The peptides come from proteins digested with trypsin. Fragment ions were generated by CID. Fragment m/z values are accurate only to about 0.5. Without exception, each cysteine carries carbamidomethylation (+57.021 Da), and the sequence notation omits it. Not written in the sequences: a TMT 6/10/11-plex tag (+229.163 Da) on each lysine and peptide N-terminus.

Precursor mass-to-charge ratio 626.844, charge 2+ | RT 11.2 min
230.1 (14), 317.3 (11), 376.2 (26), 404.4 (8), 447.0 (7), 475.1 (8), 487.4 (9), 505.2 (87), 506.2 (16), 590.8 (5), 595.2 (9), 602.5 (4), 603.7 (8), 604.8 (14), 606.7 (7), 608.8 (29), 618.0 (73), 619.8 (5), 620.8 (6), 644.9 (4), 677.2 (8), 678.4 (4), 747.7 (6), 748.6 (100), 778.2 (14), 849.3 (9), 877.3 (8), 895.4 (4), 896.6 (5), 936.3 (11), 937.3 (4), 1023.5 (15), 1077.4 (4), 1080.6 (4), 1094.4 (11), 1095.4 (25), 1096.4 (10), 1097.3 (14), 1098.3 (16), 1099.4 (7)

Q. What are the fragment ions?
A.
ion	m/z
y2	505.2
y4	677.2
y5	778.2
y6	849.3
y7	936.3
b1	317.3
b3	475.1
b7	877.3
a3	447.0
y1 or a2	376.2
precursor-H2O++	618.0
y2 13C	506.2
y4 13C	678.4
y7 13C	937.3

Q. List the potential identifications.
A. SSATGDEK [99%]